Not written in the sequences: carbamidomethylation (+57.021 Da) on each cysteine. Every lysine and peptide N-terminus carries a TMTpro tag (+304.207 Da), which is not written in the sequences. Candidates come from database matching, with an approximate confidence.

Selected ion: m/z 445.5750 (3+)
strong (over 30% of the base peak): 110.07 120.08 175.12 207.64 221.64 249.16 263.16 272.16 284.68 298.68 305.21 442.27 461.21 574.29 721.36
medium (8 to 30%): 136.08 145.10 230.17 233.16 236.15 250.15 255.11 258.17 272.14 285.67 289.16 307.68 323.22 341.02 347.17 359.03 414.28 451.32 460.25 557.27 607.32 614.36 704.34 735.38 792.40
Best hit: HTAFIGDRN
Probability: 99%
Monoisotopic mass: 1333.7063 Da
Mass error: -2.4 ppm
Intensity explained: 61%
Protein match: Phosphopantothenate--cysteine ligase (PPCS, Q9HAB8)
Location: 303-311
Peak assignments: 110.07 -> immonium H, 120.08 -> immonium F, 221.64 -> b(1)++, 263.16 -> b(2)-H2O++, 272.14 -> y(2)-NH3, 272.16 -> b(2)++, 289.16 -> y(2), 298.68 -> b(3)-H2O++, 305.21 -> intact tag, 307.68 -> b(3)++, 414.28 -> a(1), 442.27 -> b(1), 461.21 -> y(4), 557.27 -> y(5)-NH3, 574.29 -> y(5), 614.36 -> b(3), 704.34 -> y(6)-NH3, 721.36 -> y(6), 792.40 -> y(7)

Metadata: The specimen is from Homo sapiens. Digestion was done with trypsin. The fragmentation method was HCD, and the measurements were made on Orbitrap Exploris 480.